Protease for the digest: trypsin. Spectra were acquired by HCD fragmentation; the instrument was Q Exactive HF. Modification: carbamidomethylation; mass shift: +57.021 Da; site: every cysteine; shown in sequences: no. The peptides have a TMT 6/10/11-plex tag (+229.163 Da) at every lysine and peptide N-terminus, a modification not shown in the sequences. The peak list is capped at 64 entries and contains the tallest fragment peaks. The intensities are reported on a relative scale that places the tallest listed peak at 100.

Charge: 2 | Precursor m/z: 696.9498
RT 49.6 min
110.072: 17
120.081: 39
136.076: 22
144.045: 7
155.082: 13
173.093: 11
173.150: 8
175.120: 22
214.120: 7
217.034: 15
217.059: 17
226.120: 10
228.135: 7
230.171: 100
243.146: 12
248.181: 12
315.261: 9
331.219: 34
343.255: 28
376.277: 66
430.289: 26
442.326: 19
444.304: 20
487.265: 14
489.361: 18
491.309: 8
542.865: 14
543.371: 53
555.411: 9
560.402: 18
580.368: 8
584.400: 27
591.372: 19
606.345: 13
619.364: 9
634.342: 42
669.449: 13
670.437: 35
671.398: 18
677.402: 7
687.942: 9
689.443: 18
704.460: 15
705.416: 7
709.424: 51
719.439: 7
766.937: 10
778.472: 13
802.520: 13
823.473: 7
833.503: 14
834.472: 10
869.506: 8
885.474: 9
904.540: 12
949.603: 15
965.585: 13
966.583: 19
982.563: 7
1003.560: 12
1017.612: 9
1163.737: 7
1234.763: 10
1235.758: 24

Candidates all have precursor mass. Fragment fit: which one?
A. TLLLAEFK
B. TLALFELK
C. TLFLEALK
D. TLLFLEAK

Answer: C, TLFLEALK. Matched b and y fragment ions: 5 for A, 7 for B, 13 for C and 7 for D.

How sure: 99%
Peak labels: 230.171: tag ion, 376.277: y1, 543.371: y3-NH3, 120.081: imm F, 331.219: b1, 444.304: b2, 591.372: b3, 689.443: y4, 489.361: y2, 560.402: y3, 704.460: b4, 949.603: y6, 833.503: b5, 802.520: y5, 904.540: b6, 687.942: prec-H2O^2, 1017.612: b7